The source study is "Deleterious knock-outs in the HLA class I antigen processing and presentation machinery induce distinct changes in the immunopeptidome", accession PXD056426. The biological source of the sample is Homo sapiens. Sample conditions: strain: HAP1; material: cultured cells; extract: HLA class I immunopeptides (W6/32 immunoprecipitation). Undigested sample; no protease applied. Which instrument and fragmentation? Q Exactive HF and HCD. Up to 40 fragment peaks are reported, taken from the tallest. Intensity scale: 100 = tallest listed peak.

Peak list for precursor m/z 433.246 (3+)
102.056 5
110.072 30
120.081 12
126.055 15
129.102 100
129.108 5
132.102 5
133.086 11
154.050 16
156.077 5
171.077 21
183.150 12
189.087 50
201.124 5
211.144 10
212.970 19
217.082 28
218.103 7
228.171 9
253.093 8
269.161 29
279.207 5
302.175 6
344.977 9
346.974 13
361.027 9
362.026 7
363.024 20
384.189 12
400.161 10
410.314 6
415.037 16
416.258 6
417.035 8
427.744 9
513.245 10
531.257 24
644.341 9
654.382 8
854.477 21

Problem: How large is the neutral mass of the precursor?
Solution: (m/z − 1.00728) × 3 = 1296.716 Da.

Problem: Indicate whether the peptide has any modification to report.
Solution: Nope.

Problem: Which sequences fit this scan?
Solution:
1) SEVKPLLFDHL	99%

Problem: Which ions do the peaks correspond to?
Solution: imm E at 102.056 | imm H at 110.072 | imm F at 120.081 | y1 at 132.102 | int. PL-CO at 183.150 | a2 at 189.087 | int. PL at 211.144 | b2 at 217.082 | int. VK at 228.171 | int. DH at 253.093 | y2 at 269.161 | y3 at 384.189 | int. FDH at 400.161 | y7^2 at 427.744 | y4-H2O at 513.245 | y4 at 531.257 | y5 at 644.341 | b6 at 654.382 | y7 at 854.477

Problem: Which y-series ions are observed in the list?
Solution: y1, y2, y3, y4, y5 and y7.